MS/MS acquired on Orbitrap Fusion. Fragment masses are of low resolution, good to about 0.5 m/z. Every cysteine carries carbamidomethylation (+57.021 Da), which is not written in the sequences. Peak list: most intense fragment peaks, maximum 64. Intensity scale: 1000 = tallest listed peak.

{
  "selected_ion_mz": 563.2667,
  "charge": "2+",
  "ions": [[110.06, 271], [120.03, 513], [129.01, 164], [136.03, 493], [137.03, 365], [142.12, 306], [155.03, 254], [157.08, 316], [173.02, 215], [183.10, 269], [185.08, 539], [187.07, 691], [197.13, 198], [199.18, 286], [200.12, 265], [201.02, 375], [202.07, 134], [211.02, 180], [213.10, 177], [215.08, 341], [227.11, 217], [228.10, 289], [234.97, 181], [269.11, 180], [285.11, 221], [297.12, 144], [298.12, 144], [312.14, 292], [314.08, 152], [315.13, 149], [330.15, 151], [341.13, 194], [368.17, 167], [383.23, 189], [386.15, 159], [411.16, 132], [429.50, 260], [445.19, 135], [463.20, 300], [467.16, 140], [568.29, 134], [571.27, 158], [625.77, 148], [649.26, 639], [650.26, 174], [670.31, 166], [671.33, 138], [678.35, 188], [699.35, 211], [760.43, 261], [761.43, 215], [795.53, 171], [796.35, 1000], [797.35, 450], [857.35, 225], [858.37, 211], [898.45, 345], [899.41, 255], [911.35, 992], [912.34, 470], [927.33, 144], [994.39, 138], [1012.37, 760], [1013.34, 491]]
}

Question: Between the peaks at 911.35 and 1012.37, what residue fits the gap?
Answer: The observed gap, 101.02, agrees with the residue mass of threonine (T), 101.05.

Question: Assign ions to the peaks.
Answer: 120.03 = imm(F) | 185.08 = y1 | 187.07 = a2 | 197.13 = b2-H2O | 215.08 = b2 | 312.14 = b3-H2O | 330.15 = b3 | 445.19 = y3-H2O | 463.20 = y3 | 649.26 = y5 | 650.26 = y5+i | 796.35 = y6 | 797.35 = y6+i | 911.35 = y7 | 912.34 = y7+i | 994.39 = y8-H2O | 1012.37 = y8 | 1013.34 = y8+i

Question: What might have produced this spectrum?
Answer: ITDFGEFMR[Label:13C(6)15N(4)] (99%)

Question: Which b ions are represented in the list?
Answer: b2 and b3.

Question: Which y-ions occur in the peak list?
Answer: y1, y3, y5, y6, y7 and y8.